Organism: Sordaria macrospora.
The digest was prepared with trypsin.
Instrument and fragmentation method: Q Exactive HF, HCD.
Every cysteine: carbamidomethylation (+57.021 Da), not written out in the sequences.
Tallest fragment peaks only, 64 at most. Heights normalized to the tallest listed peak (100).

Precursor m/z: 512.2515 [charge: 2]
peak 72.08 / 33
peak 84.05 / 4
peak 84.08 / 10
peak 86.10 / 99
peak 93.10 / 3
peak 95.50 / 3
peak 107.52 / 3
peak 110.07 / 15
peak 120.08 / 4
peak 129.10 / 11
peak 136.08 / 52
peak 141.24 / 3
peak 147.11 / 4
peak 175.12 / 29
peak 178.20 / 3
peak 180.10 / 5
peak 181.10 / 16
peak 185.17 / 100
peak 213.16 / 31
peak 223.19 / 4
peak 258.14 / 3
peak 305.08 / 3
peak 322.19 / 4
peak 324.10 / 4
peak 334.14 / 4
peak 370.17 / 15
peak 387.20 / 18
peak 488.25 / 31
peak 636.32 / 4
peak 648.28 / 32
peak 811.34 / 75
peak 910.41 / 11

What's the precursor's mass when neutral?
1022.488 Da; that is (m/z − 1.00728) times 2.

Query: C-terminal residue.
R, that is, arginine.

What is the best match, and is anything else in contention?
LVYCTPDR (prob. 0.99)

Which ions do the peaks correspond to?
imm. V 72.08; imm. L/I 86.10; imm. Y 136.08; y1+ 175.12; a2+ 185.17; b2+ 213.16; internal YC 324.10; y3-NH3+ 370.17; y3+ 387.20; y4+ 488.25; y5+ 648.28; y6+ 811.34; y7+ 910.41

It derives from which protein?
Glutamate decarboxylase (SMACR_12755, A0A8S8ZNC3), residues 208 to 215.

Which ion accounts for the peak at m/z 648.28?
m/z 648.28 is due to y5+, that is, the last 5 residues (CTPDR), charge 1+.